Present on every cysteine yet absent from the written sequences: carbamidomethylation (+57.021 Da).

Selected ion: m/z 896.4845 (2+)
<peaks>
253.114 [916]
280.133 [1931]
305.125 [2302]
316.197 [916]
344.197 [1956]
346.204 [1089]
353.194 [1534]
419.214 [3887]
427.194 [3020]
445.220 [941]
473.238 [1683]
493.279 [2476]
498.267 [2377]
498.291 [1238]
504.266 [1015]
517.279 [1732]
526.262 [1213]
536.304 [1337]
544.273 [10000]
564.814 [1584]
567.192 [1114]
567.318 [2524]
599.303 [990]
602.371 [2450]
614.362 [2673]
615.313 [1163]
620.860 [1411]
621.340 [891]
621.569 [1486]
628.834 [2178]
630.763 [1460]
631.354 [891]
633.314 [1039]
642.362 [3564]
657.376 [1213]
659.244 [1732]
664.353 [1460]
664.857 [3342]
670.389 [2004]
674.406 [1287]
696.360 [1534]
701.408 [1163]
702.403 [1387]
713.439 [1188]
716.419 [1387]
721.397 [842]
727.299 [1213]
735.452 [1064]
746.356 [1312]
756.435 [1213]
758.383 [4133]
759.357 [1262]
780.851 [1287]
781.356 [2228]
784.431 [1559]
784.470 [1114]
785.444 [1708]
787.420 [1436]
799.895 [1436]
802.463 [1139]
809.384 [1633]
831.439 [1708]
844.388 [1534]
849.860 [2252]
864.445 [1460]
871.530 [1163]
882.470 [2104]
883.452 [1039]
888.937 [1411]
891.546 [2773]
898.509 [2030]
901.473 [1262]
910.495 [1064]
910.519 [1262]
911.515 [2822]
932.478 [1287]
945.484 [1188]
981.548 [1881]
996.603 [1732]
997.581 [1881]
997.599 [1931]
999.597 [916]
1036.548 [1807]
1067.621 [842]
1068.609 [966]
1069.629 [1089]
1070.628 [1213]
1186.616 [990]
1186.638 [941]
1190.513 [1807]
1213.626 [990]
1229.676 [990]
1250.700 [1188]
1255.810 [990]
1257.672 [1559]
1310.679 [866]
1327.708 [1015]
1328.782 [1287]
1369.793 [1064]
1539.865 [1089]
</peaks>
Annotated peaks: 253.114 is y2 | 280.133 is b3-H2O | 427.194 is b4-H2O | 526.262 is b5-H2O | 536.304 is y5 | 544.273 is b5 | 882.470 is y9 | 910.495 is b9 | 981.548 is b10 | 1327.708 is b14 | 1539.865 is b16
Possible identities:
#1 EAPFVPVGIAGFAAIVAY | 80%
#2 something else | 20%
Observed mass: 1790.954 Da

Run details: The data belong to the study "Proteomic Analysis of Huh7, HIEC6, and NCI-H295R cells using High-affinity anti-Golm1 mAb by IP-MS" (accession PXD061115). The sample material stems from Homo sapiens. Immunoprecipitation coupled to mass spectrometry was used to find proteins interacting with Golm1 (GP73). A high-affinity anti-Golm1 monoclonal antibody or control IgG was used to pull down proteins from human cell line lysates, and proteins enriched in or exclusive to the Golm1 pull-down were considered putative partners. Experimental condition: strain: NCI-H295R; treatment: control IgG pull-down; extract: immunoprecipitation. The enzyme used for digestion was trypsin. Mass spectrometer used: Bruker Daltonics timsTOF series.